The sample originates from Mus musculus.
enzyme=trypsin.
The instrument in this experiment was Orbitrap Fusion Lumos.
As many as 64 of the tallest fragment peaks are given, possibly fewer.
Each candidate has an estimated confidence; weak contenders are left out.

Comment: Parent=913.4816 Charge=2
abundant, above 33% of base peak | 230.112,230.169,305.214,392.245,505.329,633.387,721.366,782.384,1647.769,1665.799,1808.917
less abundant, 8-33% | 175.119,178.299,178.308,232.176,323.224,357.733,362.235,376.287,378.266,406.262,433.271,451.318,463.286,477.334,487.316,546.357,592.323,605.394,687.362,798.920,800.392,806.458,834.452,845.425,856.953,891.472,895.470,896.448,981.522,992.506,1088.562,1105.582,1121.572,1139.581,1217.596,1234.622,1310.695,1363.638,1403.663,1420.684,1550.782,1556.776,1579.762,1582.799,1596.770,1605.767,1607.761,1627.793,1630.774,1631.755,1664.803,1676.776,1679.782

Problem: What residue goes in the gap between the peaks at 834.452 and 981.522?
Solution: Between the peaks lies a gap of 147.070, matching phenylalanine (F), for which the residue mass is 147.068.

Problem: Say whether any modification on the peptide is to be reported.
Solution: Yes, specifically a TMTpro tag on the N-terminus.

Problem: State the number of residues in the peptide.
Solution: Its length is 14 residues.

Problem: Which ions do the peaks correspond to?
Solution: 230.112 [y2] | 687.362 [y6] | 845.425 [y8] | 992.506 [y9] | 1105.582 [y10] | 1234.622 [y11] | 1420.684 [y13] | 406.262 [b1] | 463.286 [b2] | 592.323 [b3] | 721.366 [b4] | 834.452 [b5] | 981.522 [b6] | 1139.581 [b8] | 798.920 [b12++] | 1088.562 [y10-NH3] | 1217.596 [y11-NH3] | 1403.663 [y13-NH3] | 1121.572 [b8-H2O] | 378.266 [a1] | 806.458 [a5] | 305.214 [whole tag]

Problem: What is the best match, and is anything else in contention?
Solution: (+304.21)-TGEEIFGTIGMRPN
Posterior probability: 0.90
Competing matches: none close